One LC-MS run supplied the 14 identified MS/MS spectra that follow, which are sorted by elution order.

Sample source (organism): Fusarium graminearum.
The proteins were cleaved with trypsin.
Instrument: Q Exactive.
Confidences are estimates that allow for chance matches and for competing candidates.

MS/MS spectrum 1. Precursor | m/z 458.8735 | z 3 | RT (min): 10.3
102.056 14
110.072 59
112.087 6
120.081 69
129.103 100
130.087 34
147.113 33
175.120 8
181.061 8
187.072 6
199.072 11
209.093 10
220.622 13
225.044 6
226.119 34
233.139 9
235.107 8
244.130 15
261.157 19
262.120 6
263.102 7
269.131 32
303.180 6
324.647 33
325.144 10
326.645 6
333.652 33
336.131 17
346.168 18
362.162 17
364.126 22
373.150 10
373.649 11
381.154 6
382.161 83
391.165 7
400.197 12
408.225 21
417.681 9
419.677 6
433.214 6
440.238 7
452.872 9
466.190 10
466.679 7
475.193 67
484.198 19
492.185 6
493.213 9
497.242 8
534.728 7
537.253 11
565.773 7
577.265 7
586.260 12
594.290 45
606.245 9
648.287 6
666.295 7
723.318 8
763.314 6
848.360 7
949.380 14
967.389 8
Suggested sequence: EDHQRDADFNK [firm]
Interpreted peaks: 102.056 -> a1+, 110.072 -> imm. H, 112.087 -> imm. R-NH3, 120.081 -> imm. F, 129.103 -> y1-H2O+, 130.087 -> y1-NH3+, 147.113 -> y1+, 187.072 -> int DA, 235.107 -> int DF-CO, 244.130 -> y2-NH3+, 261.157 -> y2+, 262.120 -> int FN, 263.102 -> int DF, 324.647 -> b5-H2O++, 333.652 -> b5++, 364.126 -> b3-H2O+, 381.154 -> int DHQ, 382.161 -> b6-H2O++, 391.165 -> b6++, 400.197 -> int QRD, 408.225 -> y3+, 417.681 -> b7-H2O++, 433.214 -> y7++, 452.872 -> p-H2O+++, 475.193 -> b8-H2O++, 484.198 -> b8++, 492.185 -> b4-H2O+, 497.242 -> y8++, 537.253 -> int DHQR, 565.773 -> y9++, 577.265 -> y5-NH3+, 594.290 -> y5+, 606.245 -> b10-NH3++, 648.287 -> b5-H2O+, 666.295 -> b5+, 763.314 -> b6-H2O+, 949.380 -> b8-H2O+, 967.389 -> b8+

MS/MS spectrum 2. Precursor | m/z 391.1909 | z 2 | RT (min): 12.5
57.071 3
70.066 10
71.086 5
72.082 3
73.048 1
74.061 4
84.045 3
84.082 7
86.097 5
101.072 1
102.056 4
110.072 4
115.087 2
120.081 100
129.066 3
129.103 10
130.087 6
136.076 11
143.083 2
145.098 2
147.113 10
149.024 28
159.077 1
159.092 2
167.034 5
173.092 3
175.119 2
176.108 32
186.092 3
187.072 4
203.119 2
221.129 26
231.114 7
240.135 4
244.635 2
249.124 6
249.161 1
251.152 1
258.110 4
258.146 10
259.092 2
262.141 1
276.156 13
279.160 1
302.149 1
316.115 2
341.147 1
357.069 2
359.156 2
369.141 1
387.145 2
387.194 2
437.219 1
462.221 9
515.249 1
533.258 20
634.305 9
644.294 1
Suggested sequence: FTAGEEK [firm]
Interpreted peaks: 74.061 -> imm. T, 84.045 -> imm. E-H2O, 84.082 -> imm. K-NH3, 101.072 -> int AG-CO, 102.056 -> imm. E, 120.081 -> imm. F, 129.066 -> int AG, 129.103 -> y1-H2O+, 130.087 -> y1-NH3+, 145.098 -> int TA-CO, 147.113 -> y1+, 159.077 -> int GE-CO, 173.092 -> int TA, 187.072 -> int GE, 221.129 -> a2+, 231.114 -> b2-H2O+, 249.124 -> b2+, 258.110 -> int AGE, 258.146 -> y2-H2O+, 259.092 -> int EE, 276.156 -> y2+, 302.149 -> b3-H2O+, 316.115 -> int GEE, 359.156 -> int TAGE, 462.221 -> y4+, 515.249 -> y5-H2O+, 533.258 -> y5+, 634.305 -> y6+

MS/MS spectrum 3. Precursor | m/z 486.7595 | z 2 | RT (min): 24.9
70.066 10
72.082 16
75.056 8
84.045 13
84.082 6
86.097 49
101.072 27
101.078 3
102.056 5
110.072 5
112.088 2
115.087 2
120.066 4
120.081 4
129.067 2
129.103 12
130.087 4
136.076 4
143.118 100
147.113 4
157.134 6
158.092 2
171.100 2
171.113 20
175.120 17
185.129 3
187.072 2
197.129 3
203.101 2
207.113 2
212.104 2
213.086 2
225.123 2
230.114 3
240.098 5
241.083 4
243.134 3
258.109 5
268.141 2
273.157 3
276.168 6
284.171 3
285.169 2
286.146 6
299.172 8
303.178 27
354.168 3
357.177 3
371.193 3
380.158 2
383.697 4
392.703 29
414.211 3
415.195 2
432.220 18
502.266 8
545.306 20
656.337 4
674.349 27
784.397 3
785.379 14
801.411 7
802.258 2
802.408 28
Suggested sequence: GIQELEQR [firm]
Interpreted peaks: 84.045 -> imm. E-H2O, 86.097 -> imm. L/I, 101.072 -> imm. Q, 102.056 -> imm. E, 112.088 -> imm. R-NH3, 143.118 -> a2+, 158.092 -> y1-NH3+, 171.113 -> b2+, 175.120 -> y1+, 225.123 -> int EL-H2O, 230.114 -> int QE-CO, 240.098 -> int QE-H2O, 243.134 -> int EL, 258.109 -> int QE, 273.157 -> y4++, 285.169 -> y2-H2O+, 299.172 -> b3+, 303.178 -> y2+, 371.193 -> int IQE, 392.703 -> y6-H2O++, 414.211 -> y3-H2O+, 415.195 -> y3-NH3+, 432.220 -> y3+, 545.306 -> y4+, 656.337 -> y5-H2O+, 674.349 -> y5+, 784.397 -> y6-H2O+, 785.379 -> y6-NH3+, 802.408 -> y6+

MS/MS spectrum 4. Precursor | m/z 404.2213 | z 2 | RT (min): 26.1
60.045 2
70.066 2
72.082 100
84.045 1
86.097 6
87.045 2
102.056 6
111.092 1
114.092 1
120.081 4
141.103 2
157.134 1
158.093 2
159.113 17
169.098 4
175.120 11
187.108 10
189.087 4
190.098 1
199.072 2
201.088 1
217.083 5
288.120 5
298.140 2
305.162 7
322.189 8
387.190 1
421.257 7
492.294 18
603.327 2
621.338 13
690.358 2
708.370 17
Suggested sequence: VSEAVFR [firm]
Interpreted peaks: 60.045 -> imm. S, 72.082 -> imm. V, 84.045 -> imm. E-H2O, 102.056 -> imm. E, 120.081 -> imm. F, 158.093 -> y1-NH3+, 159.113 -> a2+, 169.098 -> b2-H2O+, 175.120 -> y1+, 187.108 -> b2+, 189.087 -> int SE-CO, 199.072 -> int SE-H2O, 201.088 -> int EA, 217.083 -> int SE, 288.120 -> int SEA, 298.140 -> b3-H2O+, 305.162 -> y2-NH3+, 322.189 -> y2+, 387.190 -> b4+, 421.257 -> y3+, 492.294 -> y4+, 603.327 -> y5-H2O+, 621.338 -> y5+, 690.358 -> y6-H2O+, 708.370 -> y6+

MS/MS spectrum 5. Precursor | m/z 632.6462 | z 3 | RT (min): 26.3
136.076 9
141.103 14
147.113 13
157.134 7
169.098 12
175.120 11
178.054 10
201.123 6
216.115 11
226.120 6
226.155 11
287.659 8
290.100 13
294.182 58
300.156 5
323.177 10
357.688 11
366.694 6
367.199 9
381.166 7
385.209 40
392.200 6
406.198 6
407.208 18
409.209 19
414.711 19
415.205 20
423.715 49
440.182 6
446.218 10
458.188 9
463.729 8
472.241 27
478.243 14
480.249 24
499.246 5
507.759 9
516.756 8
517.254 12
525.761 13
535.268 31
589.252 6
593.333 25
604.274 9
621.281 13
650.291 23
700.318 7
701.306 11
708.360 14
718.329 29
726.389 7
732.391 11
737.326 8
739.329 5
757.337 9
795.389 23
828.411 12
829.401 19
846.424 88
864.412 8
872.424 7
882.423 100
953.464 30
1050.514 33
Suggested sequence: KPPHNASNPASSDIADFK [firm]
Interpreted peaks: 141.103 -> int PA-CO, 147.113 -> y1+, 169.098 -> int PA, 226.155 -> b2+, 287.659 -> b5++, 290.100 -> int SSD, 294.182 -> y2+, 300.156 -> int DIA, 323.177 -> b6++, 357.688 -> b7-H2O++, 366.694 -> b7++, 409.209 -> y3+, 414.711 -> b8-H2O++, 415.205 -> b8-NH3++, 423.715 -> b8++, 446.218 -> int PPHN, 458.188 -> int PASSD, 463.729 -> b9-NH3++, 472.241 -> b9++, 480.249 -> y4+, 499.246 -> b10-NH3++, 507.759 -> b10++, 516.756 -> y10-H2O++, 517.254 -> y10-NH3++, 525.761 -> y10++, 593.333 -> y5+, 708.360 -> y6+, 732.391 -> b7+, 795.389 -> y7+, 828.411 -> b8-H2O+, 829.401 -> b8-NH3+, 846.424 -> b8+, 864.412 -> y8-H2O+, 882.423 -> y8+, 953.464 -> y9+, 1050.514 -> y10+

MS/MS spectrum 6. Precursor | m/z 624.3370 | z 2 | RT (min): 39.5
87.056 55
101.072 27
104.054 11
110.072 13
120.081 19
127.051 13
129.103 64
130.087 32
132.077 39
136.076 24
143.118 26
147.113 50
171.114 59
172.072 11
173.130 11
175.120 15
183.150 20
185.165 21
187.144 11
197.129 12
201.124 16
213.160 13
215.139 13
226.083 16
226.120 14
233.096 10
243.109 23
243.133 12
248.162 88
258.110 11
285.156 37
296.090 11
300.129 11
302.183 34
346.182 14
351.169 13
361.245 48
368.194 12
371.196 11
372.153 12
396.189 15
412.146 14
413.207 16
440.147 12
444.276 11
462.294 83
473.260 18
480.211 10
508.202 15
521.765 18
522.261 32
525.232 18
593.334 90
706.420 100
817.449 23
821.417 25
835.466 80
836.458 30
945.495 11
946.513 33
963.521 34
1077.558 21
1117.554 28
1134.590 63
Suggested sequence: LGNQELMTLTK [firm]
Interpreted peaks: 87.056 -> imm. N, 101.072 -> imm. Q, 104.054 -> imm. M, 129.103 -> y1-H2O+, 130.087 -> y1-NH3+, 143.118 -> a2+, 147.113 -> y1+, 171.114 -> b2+, 172.072 -> int GN, 187.144 -> int TL-CO, 197.129 -> int TL-H2O, 215.139 -> int TL, 233.096 -> int MT, 243.109 -> int NQ, 243.133 -> int EL, 248.162 -> y2+, 258.110 -> int QE, 285.156 -> b3+, 300.129 -> int GNQ, 346.182 -> int LMT, 361.245 -> y3+, 371.196 -> int QEL, 372.153 -> int NQE, 396.189 -> b4-NH3+, 462.294 -> y4+, 473.260 -> y8-H2O++, 525.232 -> b5-NH3+, 593.334 -> y5+, 706.420 -> y6+, 817.449 -> y7-H2O+, 835.466 -> y7+, 963.521 -> y8+, 1077.558 -> y9+, 1117.554 -> y10-NH3+, 1134.590 -> y10+

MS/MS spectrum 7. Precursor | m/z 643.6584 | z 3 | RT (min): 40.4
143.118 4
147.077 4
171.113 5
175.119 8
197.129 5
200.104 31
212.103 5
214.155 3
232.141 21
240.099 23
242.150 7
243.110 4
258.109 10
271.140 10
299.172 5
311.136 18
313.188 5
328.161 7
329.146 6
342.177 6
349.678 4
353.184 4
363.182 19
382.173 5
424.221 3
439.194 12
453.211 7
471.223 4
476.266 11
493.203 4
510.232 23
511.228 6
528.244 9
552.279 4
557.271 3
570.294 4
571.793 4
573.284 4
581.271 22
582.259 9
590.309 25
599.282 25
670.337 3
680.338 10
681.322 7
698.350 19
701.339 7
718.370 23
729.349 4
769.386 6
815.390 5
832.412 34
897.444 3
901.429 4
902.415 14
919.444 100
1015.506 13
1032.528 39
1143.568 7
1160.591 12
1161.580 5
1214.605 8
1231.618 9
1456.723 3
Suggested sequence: EQAQAAVAQLSNQNLMGR [firm]
Interpreted peaks: 143.118 -> int AV-CO, 171.113 -> int AV, 175.119 -> y1+, 200.104 -> int QA, 214.155 -> int QL-CO, 232.141 -> y2+, 240.099 -> b2-H2O+, 242.150 -> int QL, 243.110 -> int NQ, 258.109 -> b2+, 271.140 -> int AQA, 299.172 -> int VAQ, 311.136 -> b3-H2O+, 313.188 -> int AQL, 328.161 -> int QAQ, 329.146 -> b3+, 342.177 -> int AQAA, 363.182 -> y3+, 439.194 -> b4-H2O+, 476.266 -> y4+, 510.232 -> b5-H2O+, 528.244 -> b5+, 571.793 -> y10-H2O++, 573.284 -> y5-NH3+, 581.271 -> b6-H2O+, 582.259 -> b6-NH3+, 590.309 -> y5+, 599.282 -> b6+, 680.338 -> b7-H2O+, 681.322 -> b7-NH3+, 698.350 -> b7+, 701.339 -> y6-NH3+, 718.370 -> y6+, 769.386 -> b8+, 815.390 -> y7-NH3+, 832.412 -> y7+, 897.444 -> b9+, 901.429 -> y8-H2O+, 902.415 -> y8-NH3+, 919.444 -> y8+, 1015.506 -> y9-NH3+, 1032.528 -> y9+, 1143.568 -> y10-NH3+, 1160.591 -> y10+, 1214.605 -> y11-NH3+, 1231.618 -> y11+

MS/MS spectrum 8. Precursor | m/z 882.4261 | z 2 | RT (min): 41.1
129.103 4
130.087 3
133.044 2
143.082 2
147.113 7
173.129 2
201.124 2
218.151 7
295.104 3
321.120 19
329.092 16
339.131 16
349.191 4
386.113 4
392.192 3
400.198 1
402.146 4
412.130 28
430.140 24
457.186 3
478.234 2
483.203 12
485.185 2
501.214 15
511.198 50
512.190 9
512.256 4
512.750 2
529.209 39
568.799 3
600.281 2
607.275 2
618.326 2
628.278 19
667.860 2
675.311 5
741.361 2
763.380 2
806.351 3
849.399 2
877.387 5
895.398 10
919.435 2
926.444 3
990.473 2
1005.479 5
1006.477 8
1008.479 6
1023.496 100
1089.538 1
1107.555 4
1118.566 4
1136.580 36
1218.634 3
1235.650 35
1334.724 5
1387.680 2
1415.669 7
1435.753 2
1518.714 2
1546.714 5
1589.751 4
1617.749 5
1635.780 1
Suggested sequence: [Gln->pyro-Glu]-QGC[Carbamidomethyl]TVVIPYREEMAK [firm]
Interpreted peaks: 129.103 -> y1-H2O+, 130.087 -> y1-NH3+, 133.044 -> imm. C(cam), 147.113 -> y1+, 201.124 -> y2-NH3+, 218.151 -> y2+, 329.092 -> b3+, 349.191 -> y3+, 402.146 -> a4+, 412.130 -> b4-H2O+, 430.140 -> b4+, 478.234 -> y4+, 501.214 -> a5+, 511.198 -> b5-H2O+, 512.256 -> y8++, 529.209 -> b5+, 568.799 -> y9++, 600.281 -> a6+, 607.275 -> y5+, 618.326 -> y10++, 628.278 -> b6+, 667.860 -> y11++, 675.311 -> int PYREE, 741.361 -> b7+, 763.380 -> y6+, 806.351 -> int PYREEM, 926.444 -> y7+, 1005.479 -> y8-H2O+, 1006.477 -> y8-NH3+, 1023.496 -> y8+, 1118.566 -> y9-H2O+, 1136.580 -> y9+, 1218.634 -> y10-NH3+, 1235.650 -> y10+, 1334.724 -> y11+, 1387.680 -> a12+, 1415.669 -> b12+, 1435.753 -> y12+, 1518.714 -> a13+, 1546.714 -> b13+, 1589.751 -> a14+, 1617.749 -> b14+, 1635.780 -> y14-NH3+

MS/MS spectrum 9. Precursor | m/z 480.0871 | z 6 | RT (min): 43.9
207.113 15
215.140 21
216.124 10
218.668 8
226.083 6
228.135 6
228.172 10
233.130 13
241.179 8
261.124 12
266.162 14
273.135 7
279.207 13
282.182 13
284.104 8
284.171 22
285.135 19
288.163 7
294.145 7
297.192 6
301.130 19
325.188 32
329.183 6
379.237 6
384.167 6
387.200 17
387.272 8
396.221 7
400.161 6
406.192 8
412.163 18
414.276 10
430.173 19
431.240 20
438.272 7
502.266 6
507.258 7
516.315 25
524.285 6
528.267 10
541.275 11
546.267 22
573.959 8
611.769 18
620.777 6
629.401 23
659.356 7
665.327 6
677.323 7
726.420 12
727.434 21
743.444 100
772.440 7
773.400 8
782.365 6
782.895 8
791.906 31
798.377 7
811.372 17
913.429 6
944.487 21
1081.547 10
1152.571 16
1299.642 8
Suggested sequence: VKPAINQIEYHPYLQHGDLLDFHK [good]
Interpreted peaks: 216.124 -> y3++, 228.172 -> b2+, 266.162 -> y2-H2O+, 282.182 -> int PAI, 284.171 -> y2+, 297.192 -> int KPA, 379.237 -> b4-NH3+, 400.161 -> int DFH, 412.163 -> int EYH-H2O, 430.173 -> int EYH, 431.240 -> y3+, 502.266 -> int PYLQ, 524.285 -> int PAINQ, 528.267 -> y13+++, 541.275 -> y9++, 546.267 -> y4+, 573.959 -> y14+++, 659.356 -> y5+, 772.440 -> y6+, 782.895 -> y13-H2O++, 791.906 -> y13++, 944.487 -> y8+, 1081.547 -> y9+

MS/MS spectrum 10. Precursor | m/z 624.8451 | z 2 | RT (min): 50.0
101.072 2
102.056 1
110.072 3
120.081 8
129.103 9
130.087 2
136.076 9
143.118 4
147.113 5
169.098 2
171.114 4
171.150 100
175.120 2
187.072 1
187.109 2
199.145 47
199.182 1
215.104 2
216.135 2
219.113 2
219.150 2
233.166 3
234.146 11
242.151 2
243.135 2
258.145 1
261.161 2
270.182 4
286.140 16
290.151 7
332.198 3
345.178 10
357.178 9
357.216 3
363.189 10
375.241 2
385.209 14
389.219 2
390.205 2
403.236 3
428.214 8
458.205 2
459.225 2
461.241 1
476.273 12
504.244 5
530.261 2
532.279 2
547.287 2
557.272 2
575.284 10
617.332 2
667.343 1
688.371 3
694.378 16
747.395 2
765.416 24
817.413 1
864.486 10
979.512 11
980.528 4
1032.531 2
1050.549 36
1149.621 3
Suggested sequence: VVADVAAFIESK [firm]
Interpreted peaks: 102.056 -> imm. E, 120.081 -> imm. F, 129.103 -> y1-H2O+, 130.087 -> y1-NH3+, 143.118 -> int VA-CO, 147.113 -> y1+, 171.114 -> int VA, 171.150 -> a2+, 187.072 -> int AD, 187.109 -> int DV-CO, 199.145 -> b2+, 215.104 -> int DV, 216.135 -> y2-H2O+, 219.113 -> int AF, 233.166 -> int FI-CO, 234.146 -> y2+, 242.151 -> int VAA, 243.135 -> int IE, 261.161 -> int FI, 270.182 -> b3+, 286.140 -> int VAD, 290.151 -> int AAF, 332.198 -> int AFI, 345.178 -> y3-H2O+, 357.178 -> int ADVA, 357.216 -> a4+, 363.189 -> y3+, 385.209 -> b4+, 389.219 -> int VAAF, 390.205 -> int FIE, 403.236 -> int AAFI, 461.241 -> int AFIE, 476.273 -> y4+, 694.378 -> y6+, 765.416 -> y7+, 864.486 -> y8+, 979.512 -> y9+, 1032.531 -> y10-H2O+, 1050.549 -> y10+, 1149.621 -> y11+

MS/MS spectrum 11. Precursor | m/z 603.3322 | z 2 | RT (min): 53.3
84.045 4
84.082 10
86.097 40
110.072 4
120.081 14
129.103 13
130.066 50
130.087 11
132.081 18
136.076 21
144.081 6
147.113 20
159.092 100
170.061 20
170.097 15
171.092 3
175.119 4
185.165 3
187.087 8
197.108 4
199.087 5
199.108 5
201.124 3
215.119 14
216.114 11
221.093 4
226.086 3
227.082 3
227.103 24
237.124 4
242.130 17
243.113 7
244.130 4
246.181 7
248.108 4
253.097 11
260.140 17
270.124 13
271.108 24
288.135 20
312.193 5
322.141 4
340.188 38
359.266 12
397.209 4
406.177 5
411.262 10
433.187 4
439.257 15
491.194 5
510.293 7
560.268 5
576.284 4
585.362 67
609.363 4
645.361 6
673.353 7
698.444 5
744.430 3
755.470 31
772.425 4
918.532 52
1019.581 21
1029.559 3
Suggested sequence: WTYGLPELVK [firm]
Interpreted peaks: 84.045 -> imm. E-H2O, 84.082 -> imm. K-NH3, 86.097 -> imm. L/I, 129.103 -> y1-H2O+, 130.087 -> y1-NH3+, 136.076 -> imm. Y, 147.113 -> y1+, 159.092 -> imm. W, 199.108 -> int PE-CO, 221.093 -> int YG, 227.103 -> int PE, 246.181 -> y2+, 260.140 -> a2+, 270.124 -> b2-H2O+, 288.135 -> b2+, 322.141 -> int TYG, 340.188 -> int LPE, 359.266 -> y3+, 397.209 -> int GLPE, 433.187 -> b3-H2O+, 439.257 -> int PELV, 510.293 -> y9++, 585.362 -> y5+, 698.444 -> y6+, 755.470 -> y7+, 918.532 -> y8+, 1019.581 -> y9+

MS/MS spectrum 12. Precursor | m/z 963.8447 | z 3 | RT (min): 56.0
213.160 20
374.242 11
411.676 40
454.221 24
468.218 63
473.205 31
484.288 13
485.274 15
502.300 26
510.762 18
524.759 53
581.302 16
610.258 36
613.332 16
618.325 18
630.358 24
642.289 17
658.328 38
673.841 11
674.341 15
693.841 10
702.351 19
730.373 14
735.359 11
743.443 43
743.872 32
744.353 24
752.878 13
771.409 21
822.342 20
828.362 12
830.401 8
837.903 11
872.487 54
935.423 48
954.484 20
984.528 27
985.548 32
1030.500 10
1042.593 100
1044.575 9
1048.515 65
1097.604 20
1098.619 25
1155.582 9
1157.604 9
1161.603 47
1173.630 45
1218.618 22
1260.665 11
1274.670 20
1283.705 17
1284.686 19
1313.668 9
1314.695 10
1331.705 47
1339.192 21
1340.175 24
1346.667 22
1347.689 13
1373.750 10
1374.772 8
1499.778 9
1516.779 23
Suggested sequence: LVPPYDHPDIILGQGTMGLELQQQVK [firm]
Interpreted peaks: 213.160 -> b2+, 374.242 -> y3+, 473.205 -> int PPYD, 484.288 -> y8-H2O++, 485.274 -> y4-NH3+, 502.300 -> y4+, 613.332 -> y5-NH3+, 630.358 -> y5+, 743.443 -> y6+, 771.409 -> b14-NH3++, 872.487 -> y7+, 1042.593 -> y9+, 1173.630 -> y10+, 1260.665 -> b11+, 1274.670 -> y11+, 1331.705 -> y12+, 1339.192 -> y24++, 1373.750 -> b12+, 1516.779 -> y14+

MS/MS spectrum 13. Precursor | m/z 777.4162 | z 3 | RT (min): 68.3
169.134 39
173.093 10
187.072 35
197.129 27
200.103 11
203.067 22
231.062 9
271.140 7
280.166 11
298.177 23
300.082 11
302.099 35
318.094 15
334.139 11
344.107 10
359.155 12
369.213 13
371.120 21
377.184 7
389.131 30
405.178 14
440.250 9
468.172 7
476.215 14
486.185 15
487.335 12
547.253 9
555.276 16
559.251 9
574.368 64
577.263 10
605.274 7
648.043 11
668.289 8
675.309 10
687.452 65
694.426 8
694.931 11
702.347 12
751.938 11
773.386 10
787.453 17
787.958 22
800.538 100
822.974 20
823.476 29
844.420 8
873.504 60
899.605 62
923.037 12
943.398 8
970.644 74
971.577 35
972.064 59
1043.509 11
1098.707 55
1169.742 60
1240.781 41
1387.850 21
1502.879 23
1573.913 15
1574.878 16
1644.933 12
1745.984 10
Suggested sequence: ADDSPVTAADFAAQAVLISALRK [firm]
Interpreted peaks: 169.134 -> int PV-CO, 173.093 -> int TA, 187.072 -> b2+, 197.129 -> int PV, 200.103 -> int AQ, 203.067 -> int DS, 231.062 -> int DD, 271.140 -> int AAQ, 280.166 -> int PVT-H2O, 298.177 -> int PVT, 300.082 -> int DDS-H2O, 302.099 -> b3+, 318.094 -> int DDS, 334.139 -> int ADF, 359.155 -> int TAAD, 369.213 -> int PVTA, 371.120 -> b4-H2O+, 389.131 -> b4+, 405.178 -> int AADF, 440.250 -> int PVTAA, 468.172 -> b5-H2O+, 486.185 -> b5+, 487.335 -> y4+, 555.276 -> int PVTAAD, 574.368 -> y5+, 668.289 -> b7-H2O+, 687.452 -> y6+, 694.426 -> y13++, 694.931 -> y13++ isotope, 751.938 -> y14++, 787.453 -> y15++, 787.958 -> y15++ isotope, 800.538 -> y7+, 822.974 -> y16++, 823.476 -> y16++ isotope, 873.504 -> y17++, 899.605 -> y8+, 923.037 -> y18++, 943.398 -> b10+, 970.644 -> y9+, 1098.707 -> y10+, 1169.742 -> y11+, 1240.781 -> y12+, 1387.850 -> y13+, 1502.879 -> y14+, 1573.913 -> y15+, 1644.933 -> y16+, 1745.984 -> y17+

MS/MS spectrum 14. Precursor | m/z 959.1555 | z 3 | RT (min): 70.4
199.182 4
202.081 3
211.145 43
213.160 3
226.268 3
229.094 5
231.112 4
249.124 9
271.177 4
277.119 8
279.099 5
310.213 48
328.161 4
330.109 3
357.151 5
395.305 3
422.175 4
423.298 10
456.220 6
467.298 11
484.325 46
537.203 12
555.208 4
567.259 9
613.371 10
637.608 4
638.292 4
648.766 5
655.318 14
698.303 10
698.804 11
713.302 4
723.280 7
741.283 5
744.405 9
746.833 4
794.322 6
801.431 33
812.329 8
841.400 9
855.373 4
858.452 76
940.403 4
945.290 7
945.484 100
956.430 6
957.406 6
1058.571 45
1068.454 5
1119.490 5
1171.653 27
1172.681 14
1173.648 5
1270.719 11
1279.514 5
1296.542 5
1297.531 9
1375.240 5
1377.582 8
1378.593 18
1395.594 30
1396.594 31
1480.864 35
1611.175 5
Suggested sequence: EFYDWAQQNNVPIVILSGGMEPVIR [firm]
Interpreted peaks: 202.081 -> int SGG, 211.145 -> int PI, 213.160 -> int IV, 229.094 -> int NN, 249.124 -> a2+, 271.177 -> y2-NH3+, 277.119 -> b2+, 279.099 -> int YD, 310.213 -> int VPI, 328.161 -> int AQQ, 357.151 -> int QNN, 422.175 -> b3-H2O+, 423.298 -> int PIVI, 456.220 -> int QNNV, 467.298 -> y4-NH3+, 484.325 -> y4+, 537.203 -> b4-H2O+, 555.208 -> b4+, 613.371 -> y5+, 723.280 -> b5-H2O+, 741.283 -> b5+, 744.405 -> y6+, 794.322 -> b6-H2O+, 801.431 -> y7+, 812.329 -> b6+, 858.452 -> y8+, 945.484 -> y9+, 1058.571 -> y10+, 1068.454 -> b8+, 1171.653 -> y11+, 1270.719 -> y12+, 1279.514 -> b10-NH3+, 1296.542 -> b10+, 1377.582 -> b11-H2O+, 1378.593 -> b11-NH3+, 1395.594 -> b11+, 1396.594 -> b11+ isotope, 1480.864 -> y14+